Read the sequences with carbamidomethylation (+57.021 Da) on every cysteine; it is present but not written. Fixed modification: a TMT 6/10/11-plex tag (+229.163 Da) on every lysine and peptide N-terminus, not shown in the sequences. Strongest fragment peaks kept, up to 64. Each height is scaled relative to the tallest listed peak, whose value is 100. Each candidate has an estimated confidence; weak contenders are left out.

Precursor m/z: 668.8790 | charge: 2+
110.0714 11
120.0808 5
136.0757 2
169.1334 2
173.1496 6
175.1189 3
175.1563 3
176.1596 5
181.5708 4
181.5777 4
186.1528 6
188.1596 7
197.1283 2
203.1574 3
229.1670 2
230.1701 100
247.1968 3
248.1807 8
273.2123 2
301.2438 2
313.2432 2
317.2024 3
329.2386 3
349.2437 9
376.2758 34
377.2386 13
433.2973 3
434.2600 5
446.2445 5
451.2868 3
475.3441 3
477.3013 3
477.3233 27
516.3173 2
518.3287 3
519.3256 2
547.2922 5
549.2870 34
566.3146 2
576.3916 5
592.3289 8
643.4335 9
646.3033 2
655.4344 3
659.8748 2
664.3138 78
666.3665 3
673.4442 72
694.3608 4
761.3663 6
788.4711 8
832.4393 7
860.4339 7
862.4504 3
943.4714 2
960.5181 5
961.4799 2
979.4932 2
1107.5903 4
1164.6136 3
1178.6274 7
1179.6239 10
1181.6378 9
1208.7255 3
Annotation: 376.2758: y1 +K; 477.3233: y2 +T; 576.3916: y3 +V; 673.4442: y4 +P; 788.4711: y5 +D; 960.5181: y7 +GD; 377.2386: b1 +F; 434.2600: b2 +G; 549.2870: b3 +D; 664.3138: b4 +D; 761.3663: b5 +P; 860.4339: b6 +V; 961.4799: b7 +T; 655.4344: y4-H2O; 646.3033: b4-H2O; 943.4714: b7-H2O; 349.2437: a1; 832.4393: a6; 659.8748: p-H2O²⁺; 169.1334: PV-CO internal; 197.1283: PV internal; 120.0808: imm(F); 230.1701: intact tag
Peptide matches:
1. FGDDPVTK [confident]
Mods: only the fixed ones | Chemical formula: C55[13C]8H99N11[15N]2O18 | Mass error: -0.4 ppm | Backbone bonds with an ion: 7 of 7 | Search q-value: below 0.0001

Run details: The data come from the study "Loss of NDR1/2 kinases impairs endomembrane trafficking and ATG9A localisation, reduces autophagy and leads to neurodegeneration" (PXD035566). The sample was obtained from Mus musculus. The digestion used trypsin. Instrument and fragmentation method: Orbitrap Eclipse, HCD.